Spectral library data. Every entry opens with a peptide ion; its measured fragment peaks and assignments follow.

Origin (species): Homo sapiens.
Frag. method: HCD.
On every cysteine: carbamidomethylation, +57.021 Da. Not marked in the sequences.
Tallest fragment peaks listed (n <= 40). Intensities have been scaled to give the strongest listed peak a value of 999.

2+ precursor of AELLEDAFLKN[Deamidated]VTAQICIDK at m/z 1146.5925
201.086 462 b2+
210.025 153
246.129 117
262.139 459 y2+
314.170 802 b3+
375.226 120 y3+
427.255 292 b4+
535.254 997 y4+
556.300 118 b5+
648.342 342 y5+
671.329 134 b6+
714.363 126 b13-H2O++
742.367 407 b7+
756.425 123
776.393 304 y6+
847.432 293 y7+
848.447 144
868.952 265 y15++
871.418 130 b8-H2O+
889.427 533 b8+
933.470 133 y16++
948.474 460 y8+
990.012 330 y17++
1002.518 323 b9+
1046.556 326 y18++
1137.592 151 p-H2O++
1138.089 240 p-NH3++
1162.576 916 y10+
1245.641 311 b11+
1290.675 999 y11+
1344.708 382 b12+
1403.751 753 y12+
1445.750 119 b13+
1516.810 244 b14+
1550.824 558 y13+
1621.873 279 y14+
1644.841 162 b15+
1736.885 344 y15+
1757.943 122 b16+
1865.931 358 y16+
ID confidence: 99%

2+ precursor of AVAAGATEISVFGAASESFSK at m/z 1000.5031
110.278 48
119.218 52
119.234 51
122.081 157
130.461 55
134.650 72
143.118 112 a2+
145.638 60
171.112 105 b2+
191.423 78
192.751 71
194.902 82
242.149 470 b3+
271.141 177 internal-AAGA
294.952 187
313.184 87 b4+
441.242 194 b6+
468.245 179 y4+
470.619 108
509.993 983
684.323 165 y6+
694.686 106
705.947 204
724.971 217
747.788 115
755.353 447 y7+
883.420 589 y9+
1030.477 843 y10+
1129.556 419 y11+
1216.581 999 y12+
1329.656 162 y13+
1330.679 407
1458.722 189 y14+
1560.804 134
2044.408 141
ID confidence: 99%

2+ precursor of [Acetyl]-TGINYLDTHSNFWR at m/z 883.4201
136.076 242 Imm-Y
143.118 320 internal-GI-CO
171.113 114 internal-GI
175.119 280 y1+
183.076 210 b2-H2O+
228.134 125 internal-IN
250.119 193 internal-NY-CO
268.166 185
278.113 143 internal-NY
285.156 284 internal-GIN
286.177 604 a3+
299.139 187
314.171 876 b3+
361.198 225 y2+
391.199 109 internal-INY
410.202 165 b4-H2O+
428.214 563 b4+
508.267 125 y3+
591.278 649 b5+
622.307 180 y4+
669.812 146 y10++
670.315 160 y10++ isotope
709.342 591 y5+
726.836 209 y11++
727.336 280 y11++ isotope
811.892 177 y13++
812.380 155
846.401 470 y6+
874.421 161 p-H2O++
874.908 294 p-NH3++
947.450 757 y7+
1045.457 134 y8-NH3+
1062.477 999 y8+
1070.587 156
1119.122 123
1167.644 284
1175.560 764 y9+
1338.625 308 y10+
1452.668 503 y11+
1453.668 540 y11+ isotope
ID confidence: 99%

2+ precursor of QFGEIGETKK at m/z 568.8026
120.081 85 Imm-F
129.102 263 y1-H2O+
130.087 76 y1-NH3+
136.076 75
147.113 144 y1+
170.045 43
187.072 409 internal-GE
230.129 136
230.150 141 internal-TK
231.113 252
235.144 116
248.139 224 a2+
258.124 93 b2-H2O+
259.107 125 b2-NH3+
275.208 89 y2+
276.135 57 b2+
300.156 51 internal-GEI
376.256 175 y3+
417.176 50
431.237 75 y8++
444.188 89 b4-H2O+
445.172 180 b4-NH3+
505.298 38 y4+
544.310 39 y5-H2O+
550.792 89
551.289 107
557.273 41 b5-H2O+
559.797 874 p-H2O++
560.294 999 p-NH3++
562.320 549 y5+
675.404 367 y6+
689.359 45
743.336 98 b7-H2O+
804.447 49 y7+
844.369 43
861.468 476 y8+
875.422 177
889.401 38
972.480 74 b9-H2O+
1008.537 77 y9+
ID confidence: 99%